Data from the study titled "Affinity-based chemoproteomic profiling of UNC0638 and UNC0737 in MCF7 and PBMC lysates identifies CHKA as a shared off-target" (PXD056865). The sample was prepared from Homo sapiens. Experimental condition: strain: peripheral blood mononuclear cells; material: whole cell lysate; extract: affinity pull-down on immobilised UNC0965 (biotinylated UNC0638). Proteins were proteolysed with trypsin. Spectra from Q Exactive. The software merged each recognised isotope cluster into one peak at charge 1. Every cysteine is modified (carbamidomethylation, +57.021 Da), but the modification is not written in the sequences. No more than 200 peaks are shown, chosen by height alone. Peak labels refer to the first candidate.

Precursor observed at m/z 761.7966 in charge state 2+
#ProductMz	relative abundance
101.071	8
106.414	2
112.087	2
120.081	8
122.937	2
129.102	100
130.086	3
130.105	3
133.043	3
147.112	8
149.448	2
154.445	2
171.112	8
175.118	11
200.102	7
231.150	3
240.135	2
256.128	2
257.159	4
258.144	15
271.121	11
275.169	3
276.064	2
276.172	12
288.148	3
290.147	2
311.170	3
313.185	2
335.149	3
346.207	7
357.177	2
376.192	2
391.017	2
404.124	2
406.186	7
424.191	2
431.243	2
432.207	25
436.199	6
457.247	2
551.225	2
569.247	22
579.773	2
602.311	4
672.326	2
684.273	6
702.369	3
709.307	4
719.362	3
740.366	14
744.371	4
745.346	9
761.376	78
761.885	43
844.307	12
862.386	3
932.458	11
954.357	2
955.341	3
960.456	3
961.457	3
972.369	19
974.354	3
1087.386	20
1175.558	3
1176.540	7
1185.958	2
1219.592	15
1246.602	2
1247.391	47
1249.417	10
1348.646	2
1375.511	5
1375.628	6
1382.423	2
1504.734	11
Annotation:
101.071	imm(Q)
112.087	imm(R-NH3)
120.081	imm(F)
133.043	imm(C(cam))
175.118	y1
276.172	b2
335.149	y2
404.124	int CDQ
406.186	y3
436.199	b3
551.225	b4
569.247	y4
684.273	y5
844.307	y6
955.341	y7-NH3
972.369	y7
1087.386	y8
1375.511	y10
Best candidate: FKCDQCDYACR
P(correct): 0.99
Modified residues: only the fixed ones
Chemical formula: C61H91N19O21S3
Mass error: -0.8 ppm
Matched intensity: 22%
From protein: Transcriptional repressor CTCF (CTCF, P49711)
Order taken from the database: none